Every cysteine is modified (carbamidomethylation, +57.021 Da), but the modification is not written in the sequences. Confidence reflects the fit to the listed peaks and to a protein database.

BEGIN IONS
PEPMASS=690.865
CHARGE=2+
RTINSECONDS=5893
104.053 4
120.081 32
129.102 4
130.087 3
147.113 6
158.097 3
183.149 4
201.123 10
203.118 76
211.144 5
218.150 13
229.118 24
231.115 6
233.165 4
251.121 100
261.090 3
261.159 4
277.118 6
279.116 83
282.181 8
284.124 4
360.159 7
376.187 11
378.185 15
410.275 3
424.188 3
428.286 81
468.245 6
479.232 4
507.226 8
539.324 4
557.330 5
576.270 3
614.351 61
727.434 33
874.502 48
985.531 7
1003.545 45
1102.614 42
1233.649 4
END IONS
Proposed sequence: FMVEFLGEPLAK - very high
Modifications: none | Elemental formula: C66H101N13O17S | Calculated mass: 1379.7159 Da | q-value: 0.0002 | Observed mass: 1379.715 Da | Order not shown by the fragments: P9-L10
Labelled peaks: y1 = 147.113; y2 = 218.150; y4 = 428.286; y5 = 557.330; y6 = 614.351; y7 = 727.434; y8 = 874.502; y9 = 1003.545; y10 = 1102.614; y11 = 1233.649; b2 = 279.116; b3 = 378.185; b4 = 507.226; y1-H2O = 129.102; y1-NH3 = 130.087; y2-NH3 = 201.123; y4-H2O = 410.275; y5-H2O = 539.324; y9-H2O = 985.531; a2 = 251.121; a4 = 479.232; internal PL-CO = 183.149; internal PL = 211.144; internal VE = 229.118; internal MV = 231.115; internal FL-CO = 233.165; internal FL = 261.159; internal EF = 277.118; internal PLA = 282.181; internal GEP = 284.124; internal MVE = 360.159; internal VEF = 376.187; imm. M = 104.053; imm. F = 120.081

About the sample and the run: The sample was taken from Methylocystis hydrogenophila. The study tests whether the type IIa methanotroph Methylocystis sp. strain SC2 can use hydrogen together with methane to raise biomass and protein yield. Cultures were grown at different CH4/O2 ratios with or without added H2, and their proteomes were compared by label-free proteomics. The sample: strain: SC2; material: cells. Protein cleavage by trypsin. For these measurements the instrument was Q Exactive.